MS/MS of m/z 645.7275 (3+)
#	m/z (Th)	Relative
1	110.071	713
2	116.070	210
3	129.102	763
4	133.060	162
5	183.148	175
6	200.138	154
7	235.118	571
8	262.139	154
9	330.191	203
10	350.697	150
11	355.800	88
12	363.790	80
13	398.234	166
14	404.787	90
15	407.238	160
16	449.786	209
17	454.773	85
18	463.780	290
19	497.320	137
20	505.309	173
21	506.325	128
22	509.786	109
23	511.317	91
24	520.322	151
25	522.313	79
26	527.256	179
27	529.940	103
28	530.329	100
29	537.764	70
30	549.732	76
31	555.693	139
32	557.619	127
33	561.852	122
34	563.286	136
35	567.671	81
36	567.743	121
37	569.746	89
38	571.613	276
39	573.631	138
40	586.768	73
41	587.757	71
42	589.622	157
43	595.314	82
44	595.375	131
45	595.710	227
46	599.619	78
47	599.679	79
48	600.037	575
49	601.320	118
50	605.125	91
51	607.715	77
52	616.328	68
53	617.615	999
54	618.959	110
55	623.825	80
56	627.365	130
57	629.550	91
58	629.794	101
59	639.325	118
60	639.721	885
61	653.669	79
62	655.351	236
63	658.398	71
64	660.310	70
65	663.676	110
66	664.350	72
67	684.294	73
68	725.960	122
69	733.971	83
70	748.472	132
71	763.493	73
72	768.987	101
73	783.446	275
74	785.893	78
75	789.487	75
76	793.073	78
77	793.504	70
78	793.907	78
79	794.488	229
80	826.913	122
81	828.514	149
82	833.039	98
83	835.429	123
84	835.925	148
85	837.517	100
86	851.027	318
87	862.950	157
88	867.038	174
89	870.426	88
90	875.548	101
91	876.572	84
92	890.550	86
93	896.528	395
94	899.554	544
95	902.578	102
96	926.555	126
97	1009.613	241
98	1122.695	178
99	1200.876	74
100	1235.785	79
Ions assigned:
639.721 precursor-H2O+++
110.071 immonium H
600.037 y16+++
235.118 b2+
899.554 y16++
896.528 y8+
851.027 y15++
463.780 b8++
783.446 y7+
1009.613 y9+
655.351 y6+
794.488 y14++
330.191 b3-H2O+
527.256 y5+
1122.695 y10+
505.309 y9++
398.234 b7-H2O++
407.238 b7++
262.139 y2+
200.138 internal AK
520.322 b9++
350.697 b6++
828.514 b15-H2O++
926.555 b8+
561.852 y10++
725.960 y13++
837.517 b15++
511.317 b9-H2O++
890.550 y16-H2O++
454.773 b8-H2O++
1235.785 y11+
Shortlist:
#1 HPLHSKIIIIKKGHAKD (99%)
Modifications: none
Calculated mass: 1934.1578 Da
Explained intensity: 47%
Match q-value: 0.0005
From protein: Insulin-like growth factor-binding protein 3 (IGFBP3, P17936)
Protein's organism: Homo sapiens
Observed mass: 1934.161 Da

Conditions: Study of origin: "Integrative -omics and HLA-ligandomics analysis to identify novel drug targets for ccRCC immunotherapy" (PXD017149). organism=Homo sapiens. Experimental condition: material: tumor tissue; clinical group: clear cell renal cell carcinoma; extract: HLA class II peptides (Tü39 and L243 immunoprecipitation). No digest: the peptides were measured without adding a protease. The peptide ions were fragmented by HCD; the mass spectrometer was LTQ Orbitrap.